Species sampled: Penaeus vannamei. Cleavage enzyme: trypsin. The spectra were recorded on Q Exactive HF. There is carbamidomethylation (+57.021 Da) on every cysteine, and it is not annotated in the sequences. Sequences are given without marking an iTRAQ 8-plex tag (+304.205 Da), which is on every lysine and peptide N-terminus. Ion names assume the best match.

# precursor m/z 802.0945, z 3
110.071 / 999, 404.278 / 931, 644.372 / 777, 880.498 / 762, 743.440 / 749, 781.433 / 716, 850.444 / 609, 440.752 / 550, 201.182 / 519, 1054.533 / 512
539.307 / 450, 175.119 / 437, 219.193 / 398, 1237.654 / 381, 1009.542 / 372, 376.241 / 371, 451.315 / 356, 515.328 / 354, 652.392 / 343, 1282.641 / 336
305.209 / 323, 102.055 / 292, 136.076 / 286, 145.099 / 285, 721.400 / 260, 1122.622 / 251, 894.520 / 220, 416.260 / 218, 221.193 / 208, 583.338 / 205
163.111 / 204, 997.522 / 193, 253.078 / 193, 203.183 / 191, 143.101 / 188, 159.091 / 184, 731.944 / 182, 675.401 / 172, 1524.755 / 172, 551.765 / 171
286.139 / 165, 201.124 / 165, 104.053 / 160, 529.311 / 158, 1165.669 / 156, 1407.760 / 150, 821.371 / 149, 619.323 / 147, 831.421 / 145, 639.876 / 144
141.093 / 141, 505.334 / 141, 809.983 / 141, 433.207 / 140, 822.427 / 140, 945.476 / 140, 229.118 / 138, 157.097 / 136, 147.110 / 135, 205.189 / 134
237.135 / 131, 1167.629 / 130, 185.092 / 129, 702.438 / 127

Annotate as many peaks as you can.
102.055 is imm. E, 110.071 is imm. H, 175.119 is y_1, 201.124 is int. ID-CO, 229.118 is int. ID, 237.135 is int. HV, 286.139 is int. GID, 305.209 is tag ion, 404.278 is b_1, 416.260 is y_3, 433.207 is int. FGID, 440.752 is y_7++, 505.334 is b_2, 515.328 is y_4, 619.323 is y_10++, 644.372 is y_5, 721.400 is b_4, 743.440 is y_6, 822.427 is b_12-H2O++, 831.421 is b_12++, 850.444 is b_5, 880.498 is y_7, 945.476 is b_14++, 997.522 is b_6, 1009.542 is y_8, 1054.533 is b_7, 1122.622 is y_9, 1167.629 is b_8, 1237.654 is y_10, 1282.641 is b_9, 1407.760 is y_12, 1524.755 is b_11

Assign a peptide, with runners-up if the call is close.
VTSEEFGIDLEHVEVLQR (0.99)

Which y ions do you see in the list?
y1, y3, y4, y5, y6, y7, y8, y9, y10 and y12.

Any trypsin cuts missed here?
The peptide contains none.

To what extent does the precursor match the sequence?
Error in ppm: +1.2 (calculated m/z 802.0936).